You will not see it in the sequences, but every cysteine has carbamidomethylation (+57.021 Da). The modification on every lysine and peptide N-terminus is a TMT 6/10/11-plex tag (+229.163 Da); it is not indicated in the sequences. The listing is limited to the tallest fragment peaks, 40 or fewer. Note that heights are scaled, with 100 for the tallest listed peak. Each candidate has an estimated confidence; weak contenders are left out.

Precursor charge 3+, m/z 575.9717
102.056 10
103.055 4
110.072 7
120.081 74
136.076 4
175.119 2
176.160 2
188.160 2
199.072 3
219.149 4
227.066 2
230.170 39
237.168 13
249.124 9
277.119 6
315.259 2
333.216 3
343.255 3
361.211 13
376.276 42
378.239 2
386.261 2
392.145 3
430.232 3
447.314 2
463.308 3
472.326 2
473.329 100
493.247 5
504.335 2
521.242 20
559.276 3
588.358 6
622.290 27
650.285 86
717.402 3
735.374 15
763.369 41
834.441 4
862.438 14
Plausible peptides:
  MCEIVFEDPK (99%)
Modifications: only the fixed ones
Explained intensity: 91%
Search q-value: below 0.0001
Protein match: Bifunctional glutamate/proline--tRNA ligase (Eprs1, Q8CGC7)
Neutral mass: 1724.893 Da
Labelled peaks:
102.056 10 Imm-E
103.055 4 ?
110.072 7 ?
120.081 74 Imm-F
136.076 4 ?
175.119 2 ?
176.160 2 ?
188.160 2 ?
199.072 3 ?
219.149 4 ?
227.066 2 ?
230.170 39 tag ion
237.168 13 y2++
249.124 9 internal-FE-CO
277.119 6 internal-FE
315.259 2 ?
333.216 3 a1
343.255 3 ?
361.211 13 b1
376.276 42 y1
378.239 2 ?
386.261 2 ?
392.145 3 internal-FED
430.232 3 ?
447.314 2 ?
463.308 3 ?
472.326 2 ?
473.329 100 y2
493.247 5 a2
504.335 2 ?
521.242 20 b2
559.276 3 ?
588.358 6 y3
622.290 27 a3
650.285 86 b3
717.402 3 y4
735.374 15 a4
763.369 41 b4
834.441 4 a5
862.438 14 b5

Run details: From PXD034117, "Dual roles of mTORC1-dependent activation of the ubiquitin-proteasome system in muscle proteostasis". In terms of species, the sample is from Mus musculus. Experimental condition: material: skeletal muscle. Digestion enzyme: trypsin. MS/MS acquired on Q Exactive HF.